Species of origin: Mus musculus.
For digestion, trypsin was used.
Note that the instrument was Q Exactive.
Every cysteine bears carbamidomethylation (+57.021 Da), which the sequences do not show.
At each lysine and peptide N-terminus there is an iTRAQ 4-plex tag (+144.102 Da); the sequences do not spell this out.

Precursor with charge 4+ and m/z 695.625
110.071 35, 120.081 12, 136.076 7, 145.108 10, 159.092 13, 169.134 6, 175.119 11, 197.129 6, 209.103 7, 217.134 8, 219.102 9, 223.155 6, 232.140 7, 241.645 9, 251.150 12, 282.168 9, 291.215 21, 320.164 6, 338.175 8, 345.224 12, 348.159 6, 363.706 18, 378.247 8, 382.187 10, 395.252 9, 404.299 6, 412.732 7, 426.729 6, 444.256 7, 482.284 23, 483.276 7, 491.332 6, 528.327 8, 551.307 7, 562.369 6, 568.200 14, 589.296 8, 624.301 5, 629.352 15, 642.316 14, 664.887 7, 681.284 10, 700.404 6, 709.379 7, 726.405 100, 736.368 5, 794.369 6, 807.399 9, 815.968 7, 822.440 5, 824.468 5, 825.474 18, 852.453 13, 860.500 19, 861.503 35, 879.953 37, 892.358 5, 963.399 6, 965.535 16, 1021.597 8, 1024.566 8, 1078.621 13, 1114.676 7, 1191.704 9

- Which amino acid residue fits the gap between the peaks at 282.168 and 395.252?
  The peaks are 113.084 apart, matching leucine or isoleucine (L/I) with residue mass 113.084.

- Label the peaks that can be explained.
  175.12 is y1, 232.14 is y2, 345.22 is y3, 629.35 is y5, 726.41 is y6, 363.71 is y6^2+, 825.47 is y7, 1021.60 is y9, 282.17 is b1, 395.25 is b2, 482.28 is b3, 241.65 is b3^2+, 642.32 is b4, 852.45 is b6, 426.73 is b6^2+, 965.54 is b7, 483.28 is b7^2+, 1078.62 is b8, 1191.70 is b9, 664.89 is b10^2+, 700.40 is b11^2+, 822.44 is b13^2+, 879.95 is b14^2+, 709.38 is y6-NH3, 624.30 is b4-H2O, 169.13 is PV-CO internal, 197.13 is PV internal, 209.10 is HA internal, 223.16 is LH-CO internal, 251.15 is LH internal, 382.19 is PFH internal, 110.07 is imm. H, 120.08 is imm. F, 145.11 is intact tag

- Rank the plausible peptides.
  HISCPLLILHAEDDPVVPFHLGR [0.99]

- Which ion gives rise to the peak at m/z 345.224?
  The ion at m/z 345.224 is y3, corresponding to the last 3 residues (LGR), charge 1+.

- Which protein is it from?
  Lysophosphatidylserine lipase ABHD12 (Abhd12, Q99LR1), residues 320 to 342.

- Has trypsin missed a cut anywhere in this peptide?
  The peptide contains none.